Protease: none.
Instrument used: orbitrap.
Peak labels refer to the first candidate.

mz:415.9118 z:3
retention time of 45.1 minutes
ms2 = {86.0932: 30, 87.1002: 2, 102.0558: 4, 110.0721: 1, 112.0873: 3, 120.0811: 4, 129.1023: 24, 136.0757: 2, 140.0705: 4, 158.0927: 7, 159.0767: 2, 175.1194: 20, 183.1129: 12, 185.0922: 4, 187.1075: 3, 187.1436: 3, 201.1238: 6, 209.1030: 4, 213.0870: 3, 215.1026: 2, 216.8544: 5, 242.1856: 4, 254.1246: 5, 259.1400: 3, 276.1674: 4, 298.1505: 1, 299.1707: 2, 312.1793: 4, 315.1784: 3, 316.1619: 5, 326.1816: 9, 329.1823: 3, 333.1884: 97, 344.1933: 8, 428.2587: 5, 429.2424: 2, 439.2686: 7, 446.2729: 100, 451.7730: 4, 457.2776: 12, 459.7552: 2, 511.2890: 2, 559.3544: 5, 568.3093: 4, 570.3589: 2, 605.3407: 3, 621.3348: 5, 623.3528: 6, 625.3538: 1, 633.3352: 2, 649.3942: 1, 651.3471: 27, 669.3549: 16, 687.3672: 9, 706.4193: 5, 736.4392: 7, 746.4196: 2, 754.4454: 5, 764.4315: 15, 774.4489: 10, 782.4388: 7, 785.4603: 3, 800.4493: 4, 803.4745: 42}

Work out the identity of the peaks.
175.12 → y1
276.17 → y2
333.19 → y3
446.27 → y4
559.35 → y5
774.45 → y8
451.77 → y9^2
687.37 → b7
800.45 → b8
457.28 → b9^2
158.09 → y1-NH3
259.14 → y2-NH3
315.18 → y3-H2O
316.16 → y3-NH3
428.26 → y4-H2O
429.24 → y4-NH3
213.09 → b2-H2O
511.29 → b5-H2O
568.31 → b6-H2O
669.35 → b7-H2O
782.44 → b8-H2O
102.06 → a1
159.08 → internal GT
242.19 → internal LK
329.18 → internal GGTI
344.19 → internal KGGT
112.09 → imm. R-NH3

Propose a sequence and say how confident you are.
ETLKGGTILGTR, 99%

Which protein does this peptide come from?
Kanadaptin (SLC4A1AP, Q9BWU0), residues 116 to 127.

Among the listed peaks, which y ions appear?
y1, y2, y3, y4, y5, y8 and y9.

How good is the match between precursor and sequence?
Calculated m/z: 415.9102; error: +3.8 ppm.

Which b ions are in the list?
b7, b8 and b9.